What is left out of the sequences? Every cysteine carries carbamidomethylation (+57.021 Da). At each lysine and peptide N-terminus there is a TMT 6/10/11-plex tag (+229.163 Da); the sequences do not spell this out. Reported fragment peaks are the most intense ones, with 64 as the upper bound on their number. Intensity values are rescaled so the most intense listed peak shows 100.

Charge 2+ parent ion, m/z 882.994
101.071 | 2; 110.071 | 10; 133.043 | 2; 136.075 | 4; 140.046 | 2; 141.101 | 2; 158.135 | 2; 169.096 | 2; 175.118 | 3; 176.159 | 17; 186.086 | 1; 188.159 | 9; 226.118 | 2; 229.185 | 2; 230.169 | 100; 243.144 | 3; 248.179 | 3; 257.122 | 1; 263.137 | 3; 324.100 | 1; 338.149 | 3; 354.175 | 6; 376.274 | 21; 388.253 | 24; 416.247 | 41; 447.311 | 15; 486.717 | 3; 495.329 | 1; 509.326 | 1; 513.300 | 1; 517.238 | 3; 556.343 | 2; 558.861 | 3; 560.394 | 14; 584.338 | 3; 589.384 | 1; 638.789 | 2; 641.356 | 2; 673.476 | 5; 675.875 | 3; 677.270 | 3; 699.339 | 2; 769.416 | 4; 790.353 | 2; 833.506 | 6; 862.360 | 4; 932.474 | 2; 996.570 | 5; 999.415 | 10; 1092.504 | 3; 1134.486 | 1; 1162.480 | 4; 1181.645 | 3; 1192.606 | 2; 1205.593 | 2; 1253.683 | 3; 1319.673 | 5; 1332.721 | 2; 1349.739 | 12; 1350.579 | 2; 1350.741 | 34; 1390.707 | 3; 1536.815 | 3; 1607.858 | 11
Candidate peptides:
1) WPAGQYCILAK | 99%
Theoretical neutral mass: 1763.9798 Da
Intensity explained: 64%
Backbone bonds with an ion: 10 of 10
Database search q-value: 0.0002
Taxon: Nematostella vectensis
Stretches of unproven order: none
Explained peaks: 230.169: intact tag | 416.247: b1 | 388.253: a1 | 376.274: y1 | 447.311: y2 | 560.394: y3 | 1349.739: y10 | 833.506: y5 | 354.175: internal-PAGQ | 673.476: y4 | 996.570: y6 | 769.416: b5 | 136.075: imm(Y) | 517.238: internal-PAGQY | 584.338: b3 | 1092.504: b7 | 1181.645: y8 | 677.270: internal-PAGQYC | 1205.593: b8 | 101.071: imm(Q) | 226.118: internal-PAG | 1332.721: y10-NH3 | 133.043: imm(C(cam)) | 932.474: b6 | 641.356: b4 | 556.343: a3 | 513.300: b2 | 257.122: internal-AGQ

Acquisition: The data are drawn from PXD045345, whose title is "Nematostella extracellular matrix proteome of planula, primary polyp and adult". This one is from Nematostella vectensis. Recorded for this sample: material: decellularized mesoglea (extracellular matrix). Digestion protease: trypsin. Which instrument? Q Exactive.